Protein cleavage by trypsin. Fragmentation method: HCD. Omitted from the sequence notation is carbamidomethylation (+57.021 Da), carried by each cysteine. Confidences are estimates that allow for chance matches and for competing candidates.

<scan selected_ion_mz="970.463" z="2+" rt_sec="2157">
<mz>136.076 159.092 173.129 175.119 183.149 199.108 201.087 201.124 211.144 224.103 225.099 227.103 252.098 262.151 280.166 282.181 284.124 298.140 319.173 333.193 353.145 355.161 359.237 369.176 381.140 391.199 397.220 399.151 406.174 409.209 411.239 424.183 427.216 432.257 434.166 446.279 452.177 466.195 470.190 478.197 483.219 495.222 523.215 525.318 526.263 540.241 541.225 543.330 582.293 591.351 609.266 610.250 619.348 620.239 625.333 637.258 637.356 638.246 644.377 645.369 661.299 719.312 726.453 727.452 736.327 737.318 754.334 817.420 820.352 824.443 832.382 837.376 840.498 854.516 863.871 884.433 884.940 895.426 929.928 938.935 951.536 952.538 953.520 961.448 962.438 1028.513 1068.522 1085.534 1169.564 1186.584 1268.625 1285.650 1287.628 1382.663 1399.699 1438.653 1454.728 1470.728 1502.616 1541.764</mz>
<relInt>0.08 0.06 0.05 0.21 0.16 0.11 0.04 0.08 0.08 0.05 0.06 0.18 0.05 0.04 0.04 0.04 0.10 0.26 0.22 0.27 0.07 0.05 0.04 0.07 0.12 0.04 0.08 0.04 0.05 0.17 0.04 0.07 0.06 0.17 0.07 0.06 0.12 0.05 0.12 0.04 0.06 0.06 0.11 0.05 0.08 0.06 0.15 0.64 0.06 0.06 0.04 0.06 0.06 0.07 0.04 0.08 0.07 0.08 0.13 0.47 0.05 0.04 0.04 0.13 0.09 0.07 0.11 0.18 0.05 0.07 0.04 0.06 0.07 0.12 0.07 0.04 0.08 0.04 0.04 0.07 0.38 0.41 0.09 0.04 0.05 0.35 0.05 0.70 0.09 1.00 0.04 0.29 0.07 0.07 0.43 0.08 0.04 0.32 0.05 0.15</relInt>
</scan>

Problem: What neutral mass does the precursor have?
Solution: That works out to 1938.911 Da: (m/z − 1.00728) × 2.

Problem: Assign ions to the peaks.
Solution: 175.119 (y1) | 262.151 (y2) | 319.173 (y3) | 432.257 (y4) | 645.369 (y6) | 817.420 (y8) | 1028.513 (y10) | 1085.534 (y11) | 1186.584 (y12) | 1285.650 (y13) | 1399.699 (y14) | 1470.728 (y15) | 1541.764 (y16) | 884.433 (y18^2) | 399.151 (b4) | 470.190 (b5) | 541.225 (b6) | 754.334 (b8) | 1169.564 (y12-17) | 1268.625 (y13-17) | 1382.663 (y14-17) | 252.098 (b3-18) | 381.140 (b4-18) | 452.177 (b5-18) | 523.215 (b6-18) | 637.258 (b7-18) | 638.246 (b7-17) | 736.327 (b8-18) | 837.376 (b9-18) | 961.448 (prec-18^2) | 173.129 (int. VT-28) | 199.108 (int. PE-28) | 201.087 (int. EA) | 201.124 (int. VT) | 227.103 (int. PE) | 284.124 (int. GPE) | 298.140 (int. PEA) | 355.161 (int. GPEA) | 369.176 (int. PEAA) | 483.219 (int. PEAAN) | 884.940 (y18^2 13C)

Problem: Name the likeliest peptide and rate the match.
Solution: N[Deamidated]GPEAANVTGPNGDNVIGSR (confidence 0.99)